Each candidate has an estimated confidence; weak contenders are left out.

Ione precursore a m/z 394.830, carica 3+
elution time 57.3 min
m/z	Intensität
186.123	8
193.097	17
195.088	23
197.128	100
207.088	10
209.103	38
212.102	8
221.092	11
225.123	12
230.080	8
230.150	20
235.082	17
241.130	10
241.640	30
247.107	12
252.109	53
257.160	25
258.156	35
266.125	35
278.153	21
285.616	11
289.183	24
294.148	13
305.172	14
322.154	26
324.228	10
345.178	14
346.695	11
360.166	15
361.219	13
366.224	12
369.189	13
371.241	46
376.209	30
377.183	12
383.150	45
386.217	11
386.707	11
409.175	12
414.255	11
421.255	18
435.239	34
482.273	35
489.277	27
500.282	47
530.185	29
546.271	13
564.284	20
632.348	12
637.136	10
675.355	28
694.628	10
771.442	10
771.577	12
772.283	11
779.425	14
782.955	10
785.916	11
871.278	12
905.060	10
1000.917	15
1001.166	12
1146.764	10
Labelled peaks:
mz,ion
294.148,y(2)+
409.175,y(3)+
252.109,b(2)+
383.150,b(3)+
530.185,b(4)+
230.150,y(2)-CH4SO+
345.178,y(3)-CH4SO+
235.082,b(2)-NH3+
Interpretation: NHMM[+15.9949]MIDM[+15.9949]K (80%) or NHMMM[+15.9949]IDM[+15.9949]K (5%) or other (15%)
From protein: Adenylylsulfate reductase, alpha subunit (apsA, Q8KE27)

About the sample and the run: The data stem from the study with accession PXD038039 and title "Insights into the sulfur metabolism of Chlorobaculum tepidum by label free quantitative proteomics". Source organism: Chlorobaculum tepidum TLS. The sample: material: whole cell lysate; time: 20 hours post incubation. Peptides were produced with trypsin as the protease. Dissociation method: HCD.